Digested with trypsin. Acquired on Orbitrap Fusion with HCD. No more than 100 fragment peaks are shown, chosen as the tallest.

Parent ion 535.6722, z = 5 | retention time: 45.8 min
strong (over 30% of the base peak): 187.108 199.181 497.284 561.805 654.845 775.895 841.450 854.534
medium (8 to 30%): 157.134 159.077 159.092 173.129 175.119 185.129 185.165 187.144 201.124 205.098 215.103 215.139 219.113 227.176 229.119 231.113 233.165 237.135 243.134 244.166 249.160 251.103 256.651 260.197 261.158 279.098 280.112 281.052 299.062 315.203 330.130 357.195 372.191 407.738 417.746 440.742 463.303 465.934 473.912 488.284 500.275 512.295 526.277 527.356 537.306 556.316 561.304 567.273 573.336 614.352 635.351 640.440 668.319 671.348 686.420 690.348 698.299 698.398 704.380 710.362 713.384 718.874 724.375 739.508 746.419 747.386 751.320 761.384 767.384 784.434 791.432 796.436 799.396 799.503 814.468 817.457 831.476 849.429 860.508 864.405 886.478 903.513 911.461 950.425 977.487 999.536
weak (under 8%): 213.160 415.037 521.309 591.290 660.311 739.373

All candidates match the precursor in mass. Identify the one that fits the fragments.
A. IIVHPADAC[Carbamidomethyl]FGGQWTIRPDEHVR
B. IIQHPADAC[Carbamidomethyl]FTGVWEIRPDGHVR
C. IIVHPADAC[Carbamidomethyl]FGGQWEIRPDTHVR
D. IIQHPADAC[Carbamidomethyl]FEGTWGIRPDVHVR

C fits best.

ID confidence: 99%
Fragment assignments: 159.09 Imm-W, 175.12 y1, 199.18 a2, 227.18 b2, 256.65 y4++, 440.74 y7++, 463.30 b4, 497.28 y8++, 512.30 y4, 561.81 y9++, 591.29 b11++, 654.85 y10++, 710.36 y11-NH3++, 718.87 y11++, 724.38 y6, 746.42 b7, 747.39 y12++, 767.38 y13-NH3++, 775.90 y13++, 817.46 b8, 849.43 y14++, 977.49 b9